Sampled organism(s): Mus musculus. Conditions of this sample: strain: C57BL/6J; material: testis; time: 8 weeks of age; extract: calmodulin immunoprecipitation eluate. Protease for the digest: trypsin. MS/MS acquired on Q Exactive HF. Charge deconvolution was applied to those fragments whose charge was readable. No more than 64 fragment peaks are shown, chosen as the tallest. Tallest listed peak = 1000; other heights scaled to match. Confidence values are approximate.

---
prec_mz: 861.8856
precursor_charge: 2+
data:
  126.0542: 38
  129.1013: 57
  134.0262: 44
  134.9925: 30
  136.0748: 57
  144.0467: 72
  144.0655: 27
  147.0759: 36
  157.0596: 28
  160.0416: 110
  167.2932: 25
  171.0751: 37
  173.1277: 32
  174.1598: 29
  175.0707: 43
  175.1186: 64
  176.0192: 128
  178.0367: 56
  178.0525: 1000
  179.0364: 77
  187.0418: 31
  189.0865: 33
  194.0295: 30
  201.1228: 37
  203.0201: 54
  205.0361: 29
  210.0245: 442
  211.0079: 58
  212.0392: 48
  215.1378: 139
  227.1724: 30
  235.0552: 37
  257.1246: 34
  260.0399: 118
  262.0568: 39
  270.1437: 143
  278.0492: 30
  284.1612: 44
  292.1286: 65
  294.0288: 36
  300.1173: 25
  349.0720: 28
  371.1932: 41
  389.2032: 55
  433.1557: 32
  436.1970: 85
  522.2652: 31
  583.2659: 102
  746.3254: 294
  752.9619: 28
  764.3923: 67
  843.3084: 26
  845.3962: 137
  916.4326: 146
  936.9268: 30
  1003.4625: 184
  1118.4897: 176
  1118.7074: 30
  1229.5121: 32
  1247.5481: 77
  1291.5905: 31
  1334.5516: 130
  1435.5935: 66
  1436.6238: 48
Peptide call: SSLTSEDSALYYC(+57.02)AR - weak; else SSLTSEDSAIYYC(+57.02)AR - weak
Mass alone cannot separate the I and L versions.
Measured neutral mass: 1721.757 Da
Marked peaks for the leading candidate: 1003.4625 (y8+); 1118.4897 (y9+); 916.4326 (y7+); 270.1437 (b3-H2O+); 845.3962 (y6+); 175.1186 (y1+); 136.0748 (immonium Y); 389.2032 (b4+); 175.0707 (b2+); 371.1932 (b4-H2O+); 147.0759 (a2+); 433.1557 (internal TSED); 1229.5121 (y10-H2O+); 157.0596 (b2-H2O+)